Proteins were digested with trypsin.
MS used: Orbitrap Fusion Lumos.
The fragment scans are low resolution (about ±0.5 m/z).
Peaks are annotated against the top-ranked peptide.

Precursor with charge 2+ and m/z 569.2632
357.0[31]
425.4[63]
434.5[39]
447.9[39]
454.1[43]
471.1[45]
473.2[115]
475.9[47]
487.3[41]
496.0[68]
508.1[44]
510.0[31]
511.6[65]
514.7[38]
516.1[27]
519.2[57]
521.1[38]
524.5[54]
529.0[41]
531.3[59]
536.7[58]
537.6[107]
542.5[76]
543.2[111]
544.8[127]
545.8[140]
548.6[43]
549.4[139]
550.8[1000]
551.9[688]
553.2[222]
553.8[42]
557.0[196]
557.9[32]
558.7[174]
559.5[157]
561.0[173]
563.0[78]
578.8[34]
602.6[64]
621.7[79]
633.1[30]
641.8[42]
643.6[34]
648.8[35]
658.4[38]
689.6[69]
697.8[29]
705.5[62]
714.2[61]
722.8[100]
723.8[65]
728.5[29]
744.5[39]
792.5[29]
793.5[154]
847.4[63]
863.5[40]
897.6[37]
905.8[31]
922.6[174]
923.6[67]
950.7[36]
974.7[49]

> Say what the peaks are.
793.5 y(8) | 922.6 y(9) | 792.5 b(8) | 863.5 b(9) | 487.3 y(5)-17 | 923.6 y(9) 13C

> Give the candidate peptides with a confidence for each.
SQEAM[+15.9949]AASAQK
Estimated probability: 0.98

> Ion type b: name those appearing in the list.
b8 and b9.